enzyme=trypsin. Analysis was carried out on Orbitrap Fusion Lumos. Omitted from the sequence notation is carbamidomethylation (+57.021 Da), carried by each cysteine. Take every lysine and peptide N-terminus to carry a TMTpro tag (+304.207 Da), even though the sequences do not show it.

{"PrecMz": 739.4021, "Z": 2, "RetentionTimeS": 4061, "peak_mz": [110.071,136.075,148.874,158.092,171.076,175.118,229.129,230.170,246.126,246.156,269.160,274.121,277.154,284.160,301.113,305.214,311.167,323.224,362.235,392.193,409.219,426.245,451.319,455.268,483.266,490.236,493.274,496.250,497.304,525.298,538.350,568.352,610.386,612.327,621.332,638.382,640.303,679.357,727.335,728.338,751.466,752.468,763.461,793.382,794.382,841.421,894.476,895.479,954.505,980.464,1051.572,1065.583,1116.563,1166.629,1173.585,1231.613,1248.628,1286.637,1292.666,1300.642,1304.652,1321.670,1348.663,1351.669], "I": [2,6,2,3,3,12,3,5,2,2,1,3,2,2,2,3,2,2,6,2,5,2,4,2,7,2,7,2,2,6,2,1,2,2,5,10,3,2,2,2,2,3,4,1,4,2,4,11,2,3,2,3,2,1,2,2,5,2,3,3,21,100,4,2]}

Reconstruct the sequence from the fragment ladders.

Precursor m/z 739.4021, charge 2+, neutral mass 1476.790 Da.

y-ion ladder, read starting at the C-terminus, from H2O plus a proton (19.018):
y1 175.118: +156.100 = R
y2 246.156: +71.038 = A
y3 409.219: +163.063 = Y
y4 496.250: +87.031 = S
y6 640.303: +144.053 = a gap (could be G + S, in either order)
y7 727.335: +87.032 = S
y? 1116.563: +389.228 = residues left unassigned
MH+ exceeds the last y ion by 361.23, corresponding to G with the terminal +304.21

Stepping through the b ions from the N-terminus, beginning from a proton (1.007):
b1 362.235: +361.228 = G with the terminal +304.21
b2 525.298: +163.063 = Y
b3 638.382: +113.084 = L/I
b4 751.466: +113.084 = L/I

These steps get as far as GYLLS(144.053 Da)SYAR, leaving the gaps open. Any L could be I.

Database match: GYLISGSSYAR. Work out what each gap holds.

GS accounts for the 144.053 gap (calc. 144.053).
The whole peptide comes to 1476.790 Da, against 1476.790 measured.

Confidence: almost certain
Marked peaks:
175.118 y1
638.382 b3
362.235 b1
525.298 b2
136.075 Imm-Y
409.219 y3
305.214 cleaved tag
158.092 y1-NH3
640.303 y6
229.129 y2-NH3
751.466 b4
497.304 a2
496.250 y4
1116.563 y10
246.156 y2
727.335 y7
392.193 y3-NH3
1051.572 b8-H2O
610.386 a3